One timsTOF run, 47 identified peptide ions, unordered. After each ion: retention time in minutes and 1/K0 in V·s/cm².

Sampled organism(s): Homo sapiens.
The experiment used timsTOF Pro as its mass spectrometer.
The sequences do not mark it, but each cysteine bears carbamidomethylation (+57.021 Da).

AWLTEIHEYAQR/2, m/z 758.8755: 53.9 min, 1/K0 1.072
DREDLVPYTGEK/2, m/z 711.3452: 38.7 min, 1/K0 0.989
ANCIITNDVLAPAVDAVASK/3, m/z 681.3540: 79.5 min, 1/K0 0.981
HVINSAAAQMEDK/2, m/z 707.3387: 26.5 min, 1/K0 0.977
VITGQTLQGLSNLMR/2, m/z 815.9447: 75.7 min, 1/K0 1.068
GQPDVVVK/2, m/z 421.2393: 23.7 min, 1/K0 0.781
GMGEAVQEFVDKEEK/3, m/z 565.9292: 56.5 min, 1/K0 0.828
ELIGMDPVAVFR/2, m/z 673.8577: 83.6 min, 1/K0 0.945
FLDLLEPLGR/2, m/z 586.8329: 88.7 min, 1/K0 0.907
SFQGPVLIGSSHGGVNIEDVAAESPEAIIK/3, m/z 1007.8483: 84.1 min, 1/K0 1.038
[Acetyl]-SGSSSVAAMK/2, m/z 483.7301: 29.7 min, 1/K0 0.851
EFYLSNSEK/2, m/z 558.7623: 18.9 min, 1/K0 0.877
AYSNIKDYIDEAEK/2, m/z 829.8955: 52.6 min, 1/K0 1.075
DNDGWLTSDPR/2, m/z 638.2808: 47.0 min, 1/K0 0.941
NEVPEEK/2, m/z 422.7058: 11.1 min, 1/K0 0.791
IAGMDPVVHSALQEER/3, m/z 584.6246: 50.8 min, 1/K0 0.859
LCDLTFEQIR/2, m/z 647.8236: 59.1 min, 1/K0 0.953
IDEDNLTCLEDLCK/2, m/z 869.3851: 66.7 min, 1/K0 1.089
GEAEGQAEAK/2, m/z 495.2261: 10.7 min, 1/K0 0.817
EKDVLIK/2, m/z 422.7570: 17.8 min, 1/K0 0.810
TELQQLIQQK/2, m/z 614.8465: 50.4 min, 1/K0 0.933
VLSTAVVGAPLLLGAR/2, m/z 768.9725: 81.1 min, 1/K0 1.056
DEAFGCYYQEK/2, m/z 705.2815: 44.0 min, 1/K0 0.990
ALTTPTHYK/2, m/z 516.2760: 20.5 min, 1/K0 0.867
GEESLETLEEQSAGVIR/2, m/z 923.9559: 67.7 min, 1/K0 1.114
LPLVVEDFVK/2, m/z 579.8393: 78.4 min, 1/K0 0.916
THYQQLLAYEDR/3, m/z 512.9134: 41.9 min, 1/K0 0.810
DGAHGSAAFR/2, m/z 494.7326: 8.7 min, 1/K0 0.813
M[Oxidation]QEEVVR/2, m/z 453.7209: 14.5 min, 1/K0 0.822
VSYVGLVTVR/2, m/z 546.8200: 56.2 min, 1/K0 0.902
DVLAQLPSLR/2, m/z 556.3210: 69.2 min, 1/K0 0.880
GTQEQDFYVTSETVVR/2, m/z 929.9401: 55.8 min, 1/K0 1.111
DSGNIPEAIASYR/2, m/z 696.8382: 56.4 min, 1/K0 0.984
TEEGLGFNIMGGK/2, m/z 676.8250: 63.5 min, 1/K0 0.959
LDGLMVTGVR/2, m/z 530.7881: 53.5 min, 1/K0 0.860
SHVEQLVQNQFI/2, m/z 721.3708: 61.5 min, 1/K0 0.994
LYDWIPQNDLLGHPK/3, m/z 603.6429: 71.3 min, 1/K0 0.861
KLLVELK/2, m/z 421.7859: 36.3 min, 1/K0 0.819
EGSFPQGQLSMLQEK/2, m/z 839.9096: 61.2 min, 1/K0 1.075
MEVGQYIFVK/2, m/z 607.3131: 64.6 min, 1/K0 0.946
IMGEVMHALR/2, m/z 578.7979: 44.6 min, 1/K0 0.936
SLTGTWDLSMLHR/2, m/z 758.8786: 67.3 min, 1/K0 1.064
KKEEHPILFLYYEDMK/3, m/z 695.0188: 60.1 min, 1/K0 0.905
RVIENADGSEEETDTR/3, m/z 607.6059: 22.3 min, 1/K0 0.827
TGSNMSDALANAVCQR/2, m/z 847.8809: 52.0 min, 1/K0 1.079
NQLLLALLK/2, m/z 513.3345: 80.0 min, 1/K0 0.872
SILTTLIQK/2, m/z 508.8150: 64.7 min, 1/K0 0.865